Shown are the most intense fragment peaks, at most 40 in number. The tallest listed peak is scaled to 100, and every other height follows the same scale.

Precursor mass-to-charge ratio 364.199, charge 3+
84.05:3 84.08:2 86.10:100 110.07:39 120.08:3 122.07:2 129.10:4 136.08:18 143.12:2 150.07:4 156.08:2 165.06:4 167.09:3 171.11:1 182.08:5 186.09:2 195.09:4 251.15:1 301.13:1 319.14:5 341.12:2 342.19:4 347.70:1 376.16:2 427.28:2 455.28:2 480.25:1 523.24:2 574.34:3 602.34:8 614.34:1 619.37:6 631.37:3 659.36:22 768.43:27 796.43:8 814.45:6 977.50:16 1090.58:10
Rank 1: IGQRIFGHY, 99%
Modified residues: none
Formula: C51H75N15O12
Calculated mass: 1089.5720 Da
Matched intensity: 67%
Source protein: Homeobox protein cut-like 1 (CUX1, P39880)
Position in protein: 569-577
Protein's organism: Homo sapiens
Precursor neutral mass: 1089.575 Da
Stretches of unproven order: Q3-R4
Annotated peaks:
84.05 3 imm Q-NH3
84.08 2 none
86.10 100 imm L/I
110.07 39 imm H
120.08 3 imm F
122.07 2 none
129.10 4 none
136.08 18 imm Y
143.12 2 a2
150.07 4 none
156.08 2 none
165.06 4 none
167.09 3 int. GH-CO
171.11 1 b2
182.08 5 y1
186.09 2 int. GQ
195.09 4 int. GH
251.15 1 none
301.13 1 y2-H2O
319.14 5 y2
341.12 2 none
342.19 4 int. GQR
347.70 1 none
376.16 2 y3
427.28 2 a4
455.28 2 b4
480.25 1 none
523.24 2 y4
574.34 3 none
602.34 8 none
614.34 1 none
619.37 6 none
631.37 3 none
659.36 22 none
768.43 27 none
796.43 8 none
814.45 6 none
977.50 16 y8
1090.58 10 p

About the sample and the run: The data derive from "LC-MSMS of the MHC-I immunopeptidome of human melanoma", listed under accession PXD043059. The sample was sourced from Homo sapiens. Recorded for this sample: extract: MHC class I immunoprecipitated peptides. The samples were not digested with a protease. The experiment used orbitrap as its mass spectrometer.